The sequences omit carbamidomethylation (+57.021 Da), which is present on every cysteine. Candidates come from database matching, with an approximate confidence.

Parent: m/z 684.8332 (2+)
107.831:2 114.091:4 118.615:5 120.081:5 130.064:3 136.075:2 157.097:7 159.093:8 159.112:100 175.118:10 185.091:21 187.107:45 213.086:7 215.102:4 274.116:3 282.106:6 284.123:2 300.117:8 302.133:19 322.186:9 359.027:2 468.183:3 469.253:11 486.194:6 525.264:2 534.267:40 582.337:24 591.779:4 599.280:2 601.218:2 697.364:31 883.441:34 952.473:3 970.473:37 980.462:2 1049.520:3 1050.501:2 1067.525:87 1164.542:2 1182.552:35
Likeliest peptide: SVDPSWDLFFR [high, 99%]
Chemical formula: C65H89N15O18
Theoretical neutral mass: 1367.6510 Da
Source protein: 2-oxoglutarate dehydrogenase, mitochondrial (AXG93_4188s1010, A0A176WDE6)
Position in protein: 107-117
Species: Marchantia polymorpha
Neutral mass: 1367.652 Da
Stretches of unproven order: S1-V2
Peak labels: 159.112 -> a2, 1067.525 -> y8, 187.107 -> b2, 534.267 -> y8^2, 970.473 -> y7, 1182.552 -> y9, 883.441 -> y6, 697.364 -> y5, 582.337 -> y4, 185.091 -> PS internal, 302.133 -> b3, 469.253 -> y3, 175.118 -> y1, 322.186 -> y2, 159.093 -> immonium W, 300.117 -> DPS internal, 157.097 -> PS-CO internal, 213.086 -> DP internal, 486.194 -> DPSW internal, 282.106 -> DPS-H2O internal, 120.081 -> immonium F, 591.779 -> y9^2, 215.102 -> VD internal, 274.116 -> SW internal, 1049.520 -> y8-H2O, 284.123 -> b3-H2O, 525.264 -> y8-H2O^2, 1164.542 -> y9-H2O, 599.280 -> PSWDL internal, 1050.501 -> y8-NH3

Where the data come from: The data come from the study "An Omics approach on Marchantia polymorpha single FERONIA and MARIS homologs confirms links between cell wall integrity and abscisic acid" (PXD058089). This sample is of Marchantia polymorpha origin. Experimental condition: run type: fraction series; material: thallus with rhizoids; pooled conditions: Tak-1, Tak-2, Mpfer-1, Mpmri-1; extract: strong cation exchange fractionation; fraction: SCX fraction 8. The peptides come from proteins digested with trypsin. Acquisition: HCD on Q Exactive Plus.